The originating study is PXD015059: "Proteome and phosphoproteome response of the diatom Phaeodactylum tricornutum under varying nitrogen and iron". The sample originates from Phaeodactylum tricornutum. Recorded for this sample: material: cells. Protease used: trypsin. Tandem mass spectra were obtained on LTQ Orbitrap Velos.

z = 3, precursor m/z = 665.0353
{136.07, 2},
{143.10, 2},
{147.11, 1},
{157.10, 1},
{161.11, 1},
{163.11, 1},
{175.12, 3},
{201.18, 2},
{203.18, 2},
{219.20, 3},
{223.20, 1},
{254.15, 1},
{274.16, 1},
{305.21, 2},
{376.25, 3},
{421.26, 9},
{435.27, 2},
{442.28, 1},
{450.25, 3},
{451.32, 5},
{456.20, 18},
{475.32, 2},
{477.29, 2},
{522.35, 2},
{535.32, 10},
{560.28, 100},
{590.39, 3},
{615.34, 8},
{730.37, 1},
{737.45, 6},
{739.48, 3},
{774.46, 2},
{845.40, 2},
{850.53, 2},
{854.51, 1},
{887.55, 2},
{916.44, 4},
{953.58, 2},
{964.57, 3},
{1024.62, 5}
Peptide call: [iTRAQ8plex]-TALFLNLAN[Deamidated]DPTIER (0.98)
Mods: an iTRAQ 8-plex tag on the N-terminus and deamidation on N9; Formula: C82[13C]7H145N22[15N]O28; Precursor mass error: +0.3 ppm; Backbone bonds with an ion: 10 of 14; Source protein: Vacuolar proton pump subunit B (PHATRDRAFT_24978, B7FQQ8); Species: Phaeodactylum tricornutum
Assigned peaks: 175.12 = y1, 615.34 = y5, 730.37 = y6, 845.40 = y7, 916.44 = y8, 477.29 = b2, 590.39 = b3, 737.45 = b4, 850.53 = b5, 964.57 = b6, 305.21 = cleaved tag